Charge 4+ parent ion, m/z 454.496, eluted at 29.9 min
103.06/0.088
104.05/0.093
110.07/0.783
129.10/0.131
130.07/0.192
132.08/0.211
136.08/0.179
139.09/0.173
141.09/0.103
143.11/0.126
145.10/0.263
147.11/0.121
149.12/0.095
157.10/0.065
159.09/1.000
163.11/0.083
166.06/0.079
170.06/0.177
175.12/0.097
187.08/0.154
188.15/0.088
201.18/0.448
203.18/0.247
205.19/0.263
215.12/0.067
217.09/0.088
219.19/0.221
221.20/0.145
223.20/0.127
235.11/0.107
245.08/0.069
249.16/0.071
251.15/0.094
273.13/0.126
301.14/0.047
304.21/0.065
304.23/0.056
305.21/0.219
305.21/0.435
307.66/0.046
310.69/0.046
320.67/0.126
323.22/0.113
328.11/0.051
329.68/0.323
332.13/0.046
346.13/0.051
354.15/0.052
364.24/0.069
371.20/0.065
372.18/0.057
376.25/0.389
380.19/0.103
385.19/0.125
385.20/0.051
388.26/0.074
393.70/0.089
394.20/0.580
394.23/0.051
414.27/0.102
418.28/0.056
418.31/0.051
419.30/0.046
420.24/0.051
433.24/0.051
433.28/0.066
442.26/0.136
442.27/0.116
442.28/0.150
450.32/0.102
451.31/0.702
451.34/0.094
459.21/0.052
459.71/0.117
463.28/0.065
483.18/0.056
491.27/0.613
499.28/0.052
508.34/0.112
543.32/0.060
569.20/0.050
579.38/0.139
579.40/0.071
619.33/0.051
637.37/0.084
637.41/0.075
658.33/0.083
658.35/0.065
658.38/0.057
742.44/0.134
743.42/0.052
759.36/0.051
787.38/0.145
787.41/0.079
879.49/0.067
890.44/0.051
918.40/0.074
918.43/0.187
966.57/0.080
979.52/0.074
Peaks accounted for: 104.05 M immonium | 110.07 H immonium | 159.09 W immonium | 305.21 whole tag | 310.69 y2-NH3²⁺ | 320.67 b3-H2O²⁺ | 329.68 b3²⁺ | 385.19 b4-H2O²⁺ | 394.20 b4²⁺ | 414.27 a1 | 442.27 b1 | 451.31 y1 | 459.71 b5²⁺ | 543.32 b2 | 637.41 y2 | 658.35 b3 | 787.38 b4 | 890.44 a5 | 918.43 b5
Peptide candidates:
#1 [iTRAQ8plex]-HTDEMFLWK[iTRAQ8plex] (very strong)
Modifications: an iTRAQ 8-plex tag on the N-terminus and an iTRAQ 8-plex tag on K9
Elemental formula: C70[13C]14H127N19[15N]2O21S
Bonds covered: 7 of 8
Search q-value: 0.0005
Organism: Felis catus

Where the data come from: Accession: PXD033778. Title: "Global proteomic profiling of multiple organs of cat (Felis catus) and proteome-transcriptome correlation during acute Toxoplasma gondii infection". This sample is of Felis catus origin. Recorded for this sample: time: 7 days post-infection. The digesting enzyme was trypsin. Note that the instrument was TripleTOF 5600.